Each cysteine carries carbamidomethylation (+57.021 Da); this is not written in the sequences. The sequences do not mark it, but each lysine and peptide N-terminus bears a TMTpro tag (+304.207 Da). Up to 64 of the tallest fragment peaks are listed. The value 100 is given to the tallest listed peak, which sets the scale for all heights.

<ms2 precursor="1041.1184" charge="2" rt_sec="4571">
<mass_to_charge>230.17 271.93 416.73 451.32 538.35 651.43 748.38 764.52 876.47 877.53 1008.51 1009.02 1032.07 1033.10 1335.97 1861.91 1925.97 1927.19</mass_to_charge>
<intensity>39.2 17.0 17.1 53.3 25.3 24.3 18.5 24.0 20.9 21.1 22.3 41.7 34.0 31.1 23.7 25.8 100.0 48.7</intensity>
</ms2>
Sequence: LSENAGIQSLLLSK (confidence 0.90)
Mass error: -8.0 ppm
Explained intensity: 25%
Cleavages seen: 5 of 13
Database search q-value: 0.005
Measured neutral mass: 2080.222 Da
Residues the ladder does not order: L1-G6, I7-L10
Fragment matches: 451.32 y1 | 538.35 y2 | 651.43 y3 | 764.52 y4 | 876.47 b6

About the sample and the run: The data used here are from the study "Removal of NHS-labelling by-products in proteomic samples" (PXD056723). Species listed for the study: Homo sapiens and Bos taurus. Digestion protease: trypsin. Tandem mass spectra were obtained on Orbitrap Ascend by means of HCD fragmentation.